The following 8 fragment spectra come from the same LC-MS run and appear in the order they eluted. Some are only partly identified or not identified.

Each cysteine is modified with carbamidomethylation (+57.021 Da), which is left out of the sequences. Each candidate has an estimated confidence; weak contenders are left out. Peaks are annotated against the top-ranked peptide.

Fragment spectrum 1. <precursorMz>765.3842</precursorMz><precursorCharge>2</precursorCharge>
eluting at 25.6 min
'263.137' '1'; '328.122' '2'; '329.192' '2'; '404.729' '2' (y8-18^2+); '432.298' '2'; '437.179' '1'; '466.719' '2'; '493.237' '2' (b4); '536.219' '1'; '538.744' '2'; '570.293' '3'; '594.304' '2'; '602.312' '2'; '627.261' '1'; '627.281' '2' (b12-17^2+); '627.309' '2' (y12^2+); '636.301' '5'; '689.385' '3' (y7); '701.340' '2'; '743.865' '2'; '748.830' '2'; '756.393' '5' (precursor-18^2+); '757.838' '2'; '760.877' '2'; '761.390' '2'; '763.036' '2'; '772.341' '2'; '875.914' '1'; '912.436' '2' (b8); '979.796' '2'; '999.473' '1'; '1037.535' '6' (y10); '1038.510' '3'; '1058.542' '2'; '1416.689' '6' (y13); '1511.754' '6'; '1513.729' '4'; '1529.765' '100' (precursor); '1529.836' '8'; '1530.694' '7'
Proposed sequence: IYN(+0.98)TPNHAN(+0.98)ATAIK
Assignment confidence: outside chance, 35%

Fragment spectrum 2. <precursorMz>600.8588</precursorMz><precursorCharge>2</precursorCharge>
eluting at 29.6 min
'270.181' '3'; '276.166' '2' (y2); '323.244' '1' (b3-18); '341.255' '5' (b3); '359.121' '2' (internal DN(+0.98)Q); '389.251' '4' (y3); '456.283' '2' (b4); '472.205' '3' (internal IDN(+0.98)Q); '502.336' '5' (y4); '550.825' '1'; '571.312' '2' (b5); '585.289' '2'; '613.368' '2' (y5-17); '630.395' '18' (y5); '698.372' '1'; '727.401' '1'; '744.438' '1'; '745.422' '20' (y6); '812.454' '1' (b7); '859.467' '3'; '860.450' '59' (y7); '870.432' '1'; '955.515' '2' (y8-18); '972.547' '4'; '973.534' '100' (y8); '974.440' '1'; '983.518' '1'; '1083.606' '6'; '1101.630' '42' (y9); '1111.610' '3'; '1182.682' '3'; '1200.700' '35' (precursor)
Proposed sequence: VKIDN(+0.98)QIITR
Assignment confidence: secure, 99%
Modified residues: deamidation on N5
Molecular formula: C52H93N15O17
Matched intensity: 91%
Residues whose order the peaks leave open: T9-R10

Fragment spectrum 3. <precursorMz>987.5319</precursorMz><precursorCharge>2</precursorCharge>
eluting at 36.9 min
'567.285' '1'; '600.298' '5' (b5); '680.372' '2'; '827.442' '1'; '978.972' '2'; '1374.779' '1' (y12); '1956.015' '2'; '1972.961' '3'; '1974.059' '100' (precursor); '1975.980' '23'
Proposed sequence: NKIEN(+0.98)PKVYNLDIN(+0.98)GLK
Assignment confidence: outside chance, 30%
Also possible: N(+0.98)KIENPKVYNLDIN(+0.98)GLK (outside chance, 20%); NKIEN(+0.98)PKVYN(+0.98)LDINGLK (outside chance, 5%)
Same sequence; the site is what is uncertain.

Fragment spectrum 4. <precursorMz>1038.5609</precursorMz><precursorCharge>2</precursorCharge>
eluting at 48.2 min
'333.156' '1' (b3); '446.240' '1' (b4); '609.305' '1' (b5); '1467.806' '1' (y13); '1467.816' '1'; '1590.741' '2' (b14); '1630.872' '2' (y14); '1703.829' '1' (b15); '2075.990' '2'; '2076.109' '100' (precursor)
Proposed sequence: NFAIYPNPSKDEVN(+0.98)ILLK
Assignment confidence: favoured, 70%
Also possible: NFAIYPN(+0.98)PSKDEVNILLK (outside chance, 10%)
Same sequence; the site is what is uncertain.

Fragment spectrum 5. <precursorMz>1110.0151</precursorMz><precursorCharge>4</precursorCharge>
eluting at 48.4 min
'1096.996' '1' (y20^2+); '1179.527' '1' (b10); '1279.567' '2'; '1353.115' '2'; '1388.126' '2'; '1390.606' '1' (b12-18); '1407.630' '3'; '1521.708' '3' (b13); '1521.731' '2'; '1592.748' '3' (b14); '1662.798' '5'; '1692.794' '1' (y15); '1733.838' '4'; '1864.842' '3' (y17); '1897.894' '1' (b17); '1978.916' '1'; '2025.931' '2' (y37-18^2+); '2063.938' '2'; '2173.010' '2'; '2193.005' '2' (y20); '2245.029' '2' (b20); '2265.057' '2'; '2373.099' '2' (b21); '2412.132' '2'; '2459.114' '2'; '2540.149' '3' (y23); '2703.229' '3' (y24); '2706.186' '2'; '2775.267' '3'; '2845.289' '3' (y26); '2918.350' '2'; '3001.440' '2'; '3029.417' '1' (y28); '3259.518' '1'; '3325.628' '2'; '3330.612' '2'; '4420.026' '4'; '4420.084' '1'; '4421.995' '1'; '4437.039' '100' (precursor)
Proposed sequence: RPN(+0.98)GYNQSNFTQIAAAYEFAQSIGDYSTNSPNHHGTPPQR
Assignment confidence: outside chance, 30%
Also possible: RPNGYNQSNFTQIAAAYEFAQSIGDYSTNSPNHHGTPPQR via the M+1 peak (outside chance, 15%); RPNGYNQ(+0.98)SNFTQIAAAYEFAQSIGDYSTNSPNHHGTPPQR (outside chance, 5%); RPNGYNQSNFTQ(+0.98)IAAAYEFAQSIGDYSTNSPNHHGTPPQR (outside chance, 5%)

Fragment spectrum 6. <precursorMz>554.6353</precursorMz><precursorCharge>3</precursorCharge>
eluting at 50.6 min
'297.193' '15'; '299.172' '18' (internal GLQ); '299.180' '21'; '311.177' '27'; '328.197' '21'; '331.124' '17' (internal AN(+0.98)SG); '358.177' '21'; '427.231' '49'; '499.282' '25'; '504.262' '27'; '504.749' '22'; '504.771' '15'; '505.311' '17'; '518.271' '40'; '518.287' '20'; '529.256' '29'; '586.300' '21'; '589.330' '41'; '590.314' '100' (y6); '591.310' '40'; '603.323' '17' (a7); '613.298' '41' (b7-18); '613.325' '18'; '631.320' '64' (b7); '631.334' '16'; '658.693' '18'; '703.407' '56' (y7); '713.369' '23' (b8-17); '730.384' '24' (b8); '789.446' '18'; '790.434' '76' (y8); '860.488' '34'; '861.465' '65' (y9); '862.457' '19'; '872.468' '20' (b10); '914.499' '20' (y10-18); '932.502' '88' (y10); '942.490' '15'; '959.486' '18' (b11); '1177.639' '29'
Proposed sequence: GGAGLQFVAASIAN(+0.98)SGLK
Assignment confidence: uncertain, 50%

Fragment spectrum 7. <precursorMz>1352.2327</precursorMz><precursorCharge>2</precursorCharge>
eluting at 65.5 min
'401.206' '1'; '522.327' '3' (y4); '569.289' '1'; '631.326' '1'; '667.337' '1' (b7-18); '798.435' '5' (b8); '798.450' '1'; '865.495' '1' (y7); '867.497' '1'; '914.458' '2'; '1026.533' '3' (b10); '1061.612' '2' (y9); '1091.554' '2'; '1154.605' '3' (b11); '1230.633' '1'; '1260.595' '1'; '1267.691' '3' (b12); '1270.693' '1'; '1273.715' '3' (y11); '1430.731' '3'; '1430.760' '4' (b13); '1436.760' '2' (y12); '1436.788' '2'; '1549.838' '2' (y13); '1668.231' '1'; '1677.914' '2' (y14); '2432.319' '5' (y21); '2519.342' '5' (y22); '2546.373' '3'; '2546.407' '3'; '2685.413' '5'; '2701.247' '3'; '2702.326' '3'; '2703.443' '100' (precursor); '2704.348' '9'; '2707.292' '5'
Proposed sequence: LASPSTQLDIQIYPN(+0.98)PVTEILYVK
Assignment confidence: probable, 85%
Modified residues: deamidation on N15
Molecular formula: C125H199N27O39
Matched intensity: 74%
Residues whose order the peaks leave open: L1-A2, P4-L8, D9-I10, P14-N15, P16-V17, T18-I20, L21-K24

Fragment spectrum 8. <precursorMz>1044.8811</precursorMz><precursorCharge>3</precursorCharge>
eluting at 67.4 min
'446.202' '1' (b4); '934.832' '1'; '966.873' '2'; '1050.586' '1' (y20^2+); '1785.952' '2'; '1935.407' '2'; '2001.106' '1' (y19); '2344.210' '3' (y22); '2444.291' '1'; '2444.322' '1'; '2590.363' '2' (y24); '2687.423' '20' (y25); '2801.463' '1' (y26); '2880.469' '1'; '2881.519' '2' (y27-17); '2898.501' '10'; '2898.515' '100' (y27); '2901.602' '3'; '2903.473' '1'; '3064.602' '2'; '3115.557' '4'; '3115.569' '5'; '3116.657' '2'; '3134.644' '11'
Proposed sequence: AYPNPFVDEVTISDIANVNKVLVN(+0.98)DISGK
Assignment confidence: outside chance, 25%
Also possible: AYPNPFVDEVTISDIANVN(+0.98)KVLVNDISGK (outside chance, 25%); AYPNPFVDEVTISDIAN(+0.98)VNKVLVNDISGK (outside chance, 25%)
Same sequence; the site is what is uncertain.

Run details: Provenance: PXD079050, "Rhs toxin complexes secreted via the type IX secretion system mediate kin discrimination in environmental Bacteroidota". Material from Chryseobacterium nematophagum was analysed. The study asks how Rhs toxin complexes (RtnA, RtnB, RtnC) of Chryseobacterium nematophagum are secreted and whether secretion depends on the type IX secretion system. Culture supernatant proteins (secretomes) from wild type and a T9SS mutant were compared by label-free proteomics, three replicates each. Sample details: material: culture supernatant (secreted proteins); genotype: wild type; time: overnight culture; extract: TCA precipitation. The protease used was trypsin. The mass spectrometer used for acquisition was timsTOF HT.